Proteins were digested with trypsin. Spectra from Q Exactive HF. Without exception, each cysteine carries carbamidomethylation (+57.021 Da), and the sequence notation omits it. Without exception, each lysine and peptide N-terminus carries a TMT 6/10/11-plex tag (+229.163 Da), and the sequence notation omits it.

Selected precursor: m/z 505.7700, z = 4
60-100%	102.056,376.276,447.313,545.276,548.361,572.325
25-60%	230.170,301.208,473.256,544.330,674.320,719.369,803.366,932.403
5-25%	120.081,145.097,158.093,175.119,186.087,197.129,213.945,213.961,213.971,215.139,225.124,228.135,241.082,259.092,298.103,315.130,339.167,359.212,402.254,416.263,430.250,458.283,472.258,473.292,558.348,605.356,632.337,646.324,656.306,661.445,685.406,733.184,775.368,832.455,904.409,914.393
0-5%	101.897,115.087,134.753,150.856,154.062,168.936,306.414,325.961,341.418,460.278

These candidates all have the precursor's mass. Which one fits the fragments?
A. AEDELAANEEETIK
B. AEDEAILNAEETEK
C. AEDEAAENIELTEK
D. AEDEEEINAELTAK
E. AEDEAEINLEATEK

AEDEEEINAELTAK, labeled D. Count of matched b and y ions: 5 for A, 5 for B, 5 for C, 10 for D and 6 for E.

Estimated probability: 0.99
Peak identities: 102.056 (immonium E), 158.093 (int NA-CO), 186.087 (int NA), 197.129 (int LT-H2O), 215.139 (int LT), 228.135 (int IN), 230.170 (whole tag), 241.082 (int EE-H2O), 259.092 (int EE), 301.208 (b1), 315.130 (int NAE), 376.276 (y1), 402.254 (a2), 430.250 (b2), 447.313 (y2), 545.276 (b3), 548.361 (y3), 646.324 (a4), 656.306 (b4-H2O), 661.445 (y4), 674.320 (b4), 775.368 (a5), 803.366 (b5), 904.409 (a6), 914.393 (b6-H2O), 932.403 (b6)